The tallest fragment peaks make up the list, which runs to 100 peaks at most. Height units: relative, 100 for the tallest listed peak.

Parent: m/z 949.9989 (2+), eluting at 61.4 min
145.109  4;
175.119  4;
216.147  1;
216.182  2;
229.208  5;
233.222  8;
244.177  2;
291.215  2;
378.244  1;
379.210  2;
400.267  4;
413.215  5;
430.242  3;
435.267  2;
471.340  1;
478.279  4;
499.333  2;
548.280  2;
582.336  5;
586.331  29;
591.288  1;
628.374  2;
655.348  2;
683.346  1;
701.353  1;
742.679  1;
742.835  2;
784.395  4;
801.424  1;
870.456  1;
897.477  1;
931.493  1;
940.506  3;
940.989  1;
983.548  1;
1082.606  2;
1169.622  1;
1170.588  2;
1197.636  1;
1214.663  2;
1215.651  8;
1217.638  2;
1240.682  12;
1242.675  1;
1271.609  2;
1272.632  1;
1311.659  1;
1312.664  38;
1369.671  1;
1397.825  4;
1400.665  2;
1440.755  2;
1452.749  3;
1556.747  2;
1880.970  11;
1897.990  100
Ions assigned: y1 at 291.215; y2 at 378.244; y3 at 435.267; y4 at 582.336; y6 at 784.395; y7 at 897.477; y11 at 1271.609; y12 at 1400.665; y14 at 1556.747; b1 at 244.177; b3 at 400.267; b4 at 499.333; b5 at 628.374; y9-H2O++ at 548.280; a1 at 216.182; a4 at 471.340; precursor-H2O++ at 940.989; intact tag at 145.109
Plausible peptides: {"(itraq4)-VVGVETGSEISDFGSK(itraq4)": "fairly high"}
Modified residues: an iTRAQ 4-plex tag on the N-terminus and an iTRAQ 4-plex tag on K16; Molecular formula: C77[13C]6H135N19[15N]2O29; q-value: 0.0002; Neutral mass: 1897.983 Da

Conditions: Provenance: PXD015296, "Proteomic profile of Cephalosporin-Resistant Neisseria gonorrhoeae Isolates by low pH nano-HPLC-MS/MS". organism=Neisseria gonorrhoeae. Experimental condition: material: cells; medium: GC agar; time: 20 h growth; extract: whole-cell lysate, tryptic peptides; itraq channels: reference strain ATCC 49226 (114) and three cephalosporin-resistant clinical isolates (115, 116, 117). Enzyme: trypsin. Measured on Q Exactive.